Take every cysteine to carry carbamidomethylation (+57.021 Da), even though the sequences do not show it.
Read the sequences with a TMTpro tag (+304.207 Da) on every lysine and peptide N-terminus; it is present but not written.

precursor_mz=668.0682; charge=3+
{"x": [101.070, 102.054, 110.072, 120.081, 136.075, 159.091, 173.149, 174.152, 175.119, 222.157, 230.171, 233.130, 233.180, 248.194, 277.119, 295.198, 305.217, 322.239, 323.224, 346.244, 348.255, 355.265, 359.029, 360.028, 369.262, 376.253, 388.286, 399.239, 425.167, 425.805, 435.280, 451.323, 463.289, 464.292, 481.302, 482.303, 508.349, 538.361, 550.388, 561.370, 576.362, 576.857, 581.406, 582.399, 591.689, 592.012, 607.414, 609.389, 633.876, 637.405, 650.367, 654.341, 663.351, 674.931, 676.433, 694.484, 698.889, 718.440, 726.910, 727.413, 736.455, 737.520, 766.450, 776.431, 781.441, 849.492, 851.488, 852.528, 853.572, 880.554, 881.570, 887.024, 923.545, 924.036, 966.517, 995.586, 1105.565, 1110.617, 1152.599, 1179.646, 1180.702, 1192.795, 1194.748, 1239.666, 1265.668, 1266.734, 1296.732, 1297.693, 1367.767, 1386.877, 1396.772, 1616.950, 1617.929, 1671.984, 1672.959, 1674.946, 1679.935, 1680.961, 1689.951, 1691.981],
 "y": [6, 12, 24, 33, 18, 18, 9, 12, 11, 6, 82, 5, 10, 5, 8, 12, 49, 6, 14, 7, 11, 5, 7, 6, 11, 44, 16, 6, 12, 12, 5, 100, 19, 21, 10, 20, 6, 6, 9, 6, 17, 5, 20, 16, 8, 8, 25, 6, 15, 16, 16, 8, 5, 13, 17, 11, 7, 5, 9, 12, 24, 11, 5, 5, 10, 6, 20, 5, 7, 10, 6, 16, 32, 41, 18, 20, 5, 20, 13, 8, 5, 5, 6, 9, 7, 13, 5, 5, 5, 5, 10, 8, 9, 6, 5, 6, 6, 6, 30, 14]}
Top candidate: KLWDDEGVK
How sure: 99%
Calculated monoisotopic mass: 2001.1717 Da | Matched intensity: 29% | Bond coverage: 8 of 8 | Protein match: Guanine nucleotide-binding protein G(olf) subunit alpha (Gnal, Q8CGK7) | Order not fixed by the main ion series: none
Assignments:
  159.091 Imm-W
  305.217 tag ion
  369.262 b1^2
  425.805 b2^2
  451.323 y1
  550.388 y2
  576.362 b4^2
  607.414 y3
  633.876 b5^2
  718.440 y4-H2O
  726.910 b7^2
  727.413 b7^2 13C
  736.455 y4
  737.520 b1
  776.431 b8^2
  851.488 y5
  966.517 y6
  1152.599 y7
  1265.668 y8
  1266.734 b5

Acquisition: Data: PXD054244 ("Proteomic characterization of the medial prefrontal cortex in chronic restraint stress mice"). Organism(s): Mus musculus. enzyme=trypsin. Spectrometer: Orbitrap Fusion Lumos.